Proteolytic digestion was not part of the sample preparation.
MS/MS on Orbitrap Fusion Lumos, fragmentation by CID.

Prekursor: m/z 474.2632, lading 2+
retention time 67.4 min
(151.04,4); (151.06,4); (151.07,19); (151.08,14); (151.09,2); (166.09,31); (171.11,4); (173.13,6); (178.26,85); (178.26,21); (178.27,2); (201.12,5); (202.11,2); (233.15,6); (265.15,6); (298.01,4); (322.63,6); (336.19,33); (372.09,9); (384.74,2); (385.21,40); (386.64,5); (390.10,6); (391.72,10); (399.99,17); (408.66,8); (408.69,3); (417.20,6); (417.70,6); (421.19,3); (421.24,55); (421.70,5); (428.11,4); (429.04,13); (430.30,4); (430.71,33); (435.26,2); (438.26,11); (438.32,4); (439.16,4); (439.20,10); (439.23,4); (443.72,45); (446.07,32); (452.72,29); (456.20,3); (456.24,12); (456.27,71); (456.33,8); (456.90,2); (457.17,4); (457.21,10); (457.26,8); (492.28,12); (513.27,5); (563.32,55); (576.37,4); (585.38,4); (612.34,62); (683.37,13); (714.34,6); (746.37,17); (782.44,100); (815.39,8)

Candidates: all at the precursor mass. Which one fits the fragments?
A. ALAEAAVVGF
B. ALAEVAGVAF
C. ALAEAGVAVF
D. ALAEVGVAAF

Option: C; peptide: ALAEAGVAVF. How many b and y ions does each candidate match? 7 for A, 6 for B, 12 for C and 4 for D.

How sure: almost certain
Ion assignments: y1 at 166.09, y2 at 265.15, y3 at 336.19, b4 at 385.21, y4 at 435.26, b5 at 456.24, y5 at 492.28, b6 at 513.27, y6 at 563.32, b7 at 612.34, b8 at 683.37, b9 at 782.44